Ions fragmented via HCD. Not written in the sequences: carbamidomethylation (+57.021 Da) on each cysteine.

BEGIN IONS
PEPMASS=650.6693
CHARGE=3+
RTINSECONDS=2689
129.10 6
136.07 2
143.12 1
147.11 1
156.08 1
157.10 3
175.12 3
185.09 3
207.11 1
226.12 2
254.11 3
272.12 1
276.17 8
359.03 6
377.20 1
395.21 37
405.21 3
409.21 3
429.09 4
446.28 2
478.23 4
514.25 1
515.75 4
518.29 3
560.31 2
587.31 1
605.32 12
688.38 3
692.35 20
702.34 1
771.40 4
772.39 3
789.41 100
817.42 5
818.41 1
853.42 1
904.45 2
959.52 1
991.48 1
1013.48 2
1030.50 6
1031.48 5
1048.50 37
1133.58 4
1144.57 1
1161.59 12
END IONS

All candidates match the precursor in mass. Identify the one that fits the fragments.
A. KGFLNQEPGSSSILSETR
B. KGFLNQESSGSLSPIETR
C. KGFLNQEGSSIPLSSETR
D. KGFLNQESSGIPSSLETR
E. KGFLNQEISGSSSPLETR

Select D (KGFLNQESSGIPSSLETR). Matched b and y ion counts: 10 for A, 14 for B, 14 for C, 19 for D and 13 for E.

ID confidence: confident, 99%
Ions assigned: int PS-CO 157.10, y1 175.12, int PS 185.09, int PSS-H2O 254.11, int PSS 272.12, y2 276.17, y7++ 395.21, y3 405.21, b7++ 409.21, b4 446.28, int PSSLE 514.25, b10-H2O++ 515.75, y4 518.29, b5 560.31, y5-H2O 587.31, y5 605.32, b6 688.38, y6 692.35, y7-H2O 771.40, y7 789.41, b7 817.42, b8 904.45, y9 959.52, b9 991.48, b10-H2O 1030.50, b10-NH3 1031.48, b10 1048.50, y11 1133.58, b11-NH3 1144.57, b11 1161.59